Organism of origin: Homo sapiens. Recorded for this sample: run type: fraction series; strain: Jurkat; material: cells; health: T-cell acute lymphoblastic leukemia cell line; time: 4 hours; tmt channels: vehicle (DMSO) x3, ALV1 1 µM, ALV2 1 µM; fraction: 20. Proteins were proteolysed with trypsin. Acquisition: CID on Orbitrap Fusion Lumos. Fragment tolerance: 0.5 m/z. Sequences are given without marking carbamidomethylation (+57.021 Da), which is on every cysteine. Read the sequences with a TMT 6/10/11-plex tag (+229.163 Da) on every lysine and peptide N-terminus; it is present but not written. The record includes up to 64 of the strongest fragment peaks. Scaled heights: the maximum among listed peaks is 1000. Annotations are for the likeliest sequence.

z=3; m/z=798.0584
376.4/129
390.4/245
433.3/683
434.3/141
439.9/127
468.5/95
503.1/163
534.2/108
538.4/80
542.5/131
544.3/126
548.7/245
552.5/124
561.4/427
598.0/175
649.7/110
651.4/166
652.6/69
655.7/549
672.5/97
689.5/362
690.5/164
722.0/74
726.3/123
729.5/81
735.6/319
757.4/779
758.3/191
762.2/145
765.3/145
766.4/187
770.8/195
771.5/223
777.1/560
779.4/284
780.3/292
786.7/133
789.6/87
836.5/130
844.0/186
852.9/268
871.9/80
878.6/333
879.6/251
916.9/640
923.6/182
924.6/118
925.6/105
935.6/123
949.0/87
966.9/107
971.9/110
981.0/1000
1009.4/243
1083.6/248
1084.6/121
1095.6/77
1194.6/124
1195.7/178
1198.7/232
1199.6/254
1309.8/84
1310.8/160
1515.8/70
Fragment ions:
376.4 y1
433.3 y2
561.4 y3
689.5 y4
836.5 y5
923.6 y6
1083.6 y7
542.5 y7++
1198.7 y8
649.7 y9++
729.5 y10++
538.4 b3
651.4 b4
390.4 b5++
878.6 b6
439.9 b6++
935.6 b7
468.5 b7++
1095.6 b8
548.7 b8++
1194.6 b9
598.0 b9++
1309.8 b10
655.7 b10++
735.6 b11++
672.5 y4-NH3
434.3 y2 M+1
652.6 b4 M+1
690.5 y4 M+1
924.6 y6 M+1
1084.6 y7 M+1
Best hit: HGNIQVGCVDCSM[Oxidation]QQGK (confident, 99%)
Precursor error: +1.4 ppm
Explained intensity: 45%
Cleavages seen: 14 of 16
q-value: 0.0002
Protein: DmX-like protein 1 (DMXL1, Q9Y485)
Protein positions: 55-71
Measured neutral mass: 2391.153 Da
Residues whose order the peaks leave open: H1-N3